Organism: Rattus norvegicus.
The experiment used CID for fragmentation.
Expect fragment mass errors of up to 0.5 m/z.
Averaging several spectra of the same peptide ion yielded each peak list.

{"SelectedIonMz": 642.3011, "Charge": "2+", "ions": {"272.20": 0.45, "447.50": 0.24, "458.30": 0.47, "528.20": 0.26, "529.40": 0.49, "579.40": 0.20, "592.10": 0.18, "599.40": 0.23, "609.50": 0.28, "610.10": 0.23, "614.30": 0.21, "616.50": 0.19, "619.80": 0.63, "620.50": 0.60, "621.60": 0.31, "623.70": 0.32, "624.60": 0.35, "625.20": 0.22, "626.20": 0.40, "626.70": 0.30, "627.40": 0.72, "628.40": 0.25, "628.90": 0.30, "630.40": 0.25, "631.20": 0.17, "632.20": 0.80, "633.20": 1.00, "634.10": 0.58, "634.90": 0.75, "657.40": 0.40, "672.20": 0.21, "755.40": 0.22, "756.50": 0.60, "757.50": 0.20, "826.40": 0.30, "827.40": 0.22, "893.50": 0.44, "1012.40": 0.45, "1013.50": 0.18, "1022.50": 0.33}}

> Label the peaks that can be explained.
272.20 → y2
447.50 → y7²⁺
458.30 → y3
528.20 → b4
529.40 → y4
592.10 → y9²⁺
627.40 → b5
628.40 → b5 isotope
633.20 → precursor-H2O²⁺
657.40 → y5
755.40 → b6
756.50 → y6
757.50 → y6 isotope
826.40 → b7
893.50 → y7
1012.40 → b8
1013.50 → b8 isotope
1022.50 → y8

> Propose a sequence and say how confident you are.
TC(cam)EHVQAWPR (almost certain)

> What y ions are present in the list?
y2, y3, y4, y5, y6, y7, y8 and y9.

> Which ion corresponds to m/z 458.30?
The m/z 458.30 peak is y3, meaning the last 3 residues (WPR), charge 1+.

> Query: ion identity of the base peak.
m/z 633.20 is precursor-H2O²⁺: the whole peptide after loss of water.

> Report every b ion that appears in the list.
b4, b5, b6, b7 and b8.